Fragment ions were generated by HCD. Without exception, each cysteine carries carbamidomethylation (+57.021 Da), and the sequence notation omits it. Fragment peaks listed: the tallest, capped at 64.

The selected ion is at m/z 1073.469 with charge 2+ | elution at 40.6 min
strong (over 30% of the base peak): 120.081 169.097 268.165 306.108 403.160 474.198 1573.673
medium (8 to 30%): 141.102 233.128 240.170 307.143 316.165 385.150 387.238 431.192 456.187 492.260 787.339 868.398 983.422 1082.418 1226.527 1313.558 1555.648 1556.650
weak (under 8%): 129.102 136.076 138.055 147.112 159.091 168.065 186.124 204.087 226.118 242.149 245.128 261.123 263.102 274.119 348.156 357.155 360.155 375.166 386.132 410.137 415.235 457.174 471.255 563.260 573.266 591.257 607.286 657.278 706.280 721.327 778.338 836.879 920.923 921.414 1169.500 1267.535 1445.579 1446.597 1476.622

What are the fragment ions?
* 147.112 = y(1)
* 307.143 = y(2)
* 492.260 = y(4)
* 607.286 = y(5)
* 721.327 = y(6)
* 868.398 = y(7)
* 983.422 = y(8)
* 1169.500 = y(9)
* 1226.527 = y(10)
* 1313.558 = y(11)
* 657.278 = y(11)²⁺
* 1476.622 = y(12)
* 1573.673 = y(13)
* 787.339 = y(13)²⁺
* 836.879 = y(14)²⁺
* 920.923 = y(16)²⁺
* 306.108 = b(2)
* 403.160 = b(3)
* 474.198 = b(4)
* 573.266 = b(5)
* 129.102 = y(1)-H2O
* 1555.648 = y(13)-H2O
* 1556.650 = y(13)-NH3
* 778.338 = y(13)-H2O²⁺
* 385.150 = b(3)-H2O
* 456.187 = b(4)-H2O
* 375.166 = a(3)
* 141.102 = internal-PA-CO
* 169.097 = internal-PA
* 186.124 = internal-GK
* 233.128 = internal-PY-CO
* 245.128 = internal-FP
* 261.123 = internal-PY
* 263.102 = internal-DF
* 268.165 = internal-PAV
* 316.165 = internal-FPA
* 348.156 = internal-PYS
* 415.235 = internal-FPAV
* 591.257 = internal-PYSGW
* 706.280 = internal-PYSGWD
* 120.081 = Imm-F
* 136.076 = Imm-Y
* 159.091 = Imm-W

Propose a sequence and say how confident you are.
[+43.0058]-DFPAVPYSGWDFNDGKCK
Estimated confidence: 0.99

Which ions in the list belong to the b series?
b2, b3, b4 and b5.

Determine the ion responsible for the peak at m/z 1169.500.
For m/z 1169.500, the assignment is y(9): the last 9 residues (WDFNDGKCK), charge 1+.